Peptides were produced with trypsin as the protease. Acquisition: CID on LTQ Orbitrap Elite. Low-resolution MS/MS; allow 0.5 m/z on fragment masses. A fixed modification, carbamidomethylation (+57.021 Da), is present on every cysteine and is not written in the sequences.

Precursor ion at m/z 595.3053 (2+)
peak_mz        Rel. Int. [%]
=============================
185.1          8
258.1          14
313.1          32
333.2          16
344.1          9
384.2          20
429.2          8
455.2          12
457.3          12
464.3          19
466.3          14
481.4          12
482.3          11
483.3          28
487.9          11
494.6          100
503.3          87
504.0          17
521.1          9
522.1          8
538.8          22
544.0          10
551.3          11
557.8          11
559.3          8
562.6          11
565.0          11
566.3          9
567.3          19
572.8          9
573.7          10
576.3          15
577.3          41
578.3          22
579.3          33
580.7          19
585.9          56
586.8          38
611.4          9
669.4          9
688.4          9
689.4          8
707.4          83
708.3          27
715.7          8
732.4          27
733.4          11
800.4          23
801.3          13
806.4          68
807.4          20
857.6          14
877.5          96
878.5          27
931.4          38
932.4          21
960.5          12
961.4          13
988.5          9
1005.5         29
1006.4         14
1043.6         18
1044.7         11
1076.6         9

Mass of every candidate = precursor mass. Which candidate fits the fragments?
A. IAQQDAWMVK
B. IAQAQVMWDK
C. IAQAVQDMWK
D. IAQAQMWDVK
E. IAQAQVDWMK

Selected: C, IAQAVQDMWK. Matched b and y ions per candidate: 8 for A, 12 for B, 17 for C, 10 for D and 13 for E.

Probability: 0.99
What each peak is: b2+ (185.1), b3+ (313.1), y2+ (333.2), b4+ (384.2), b8++ (429.2), y3+ (464.3), b5-NH3+ (466.3), b5+ (483.3), y8++ (503.3), y9++ (538.8), y4+ (579.3), precursor-H2O++ (585.9), b6+ (611.4), y5+ (707.4), y6+ (806.4), y6+ isotope (807.4), b8+ (857.6), y7+ (877.5), y7+ isotope (878.5), y8+ (1005.5), y8+ isotope (1006.4), b9+ (1043.6), b9+ isotope (1044.7), y9+ (1076.6)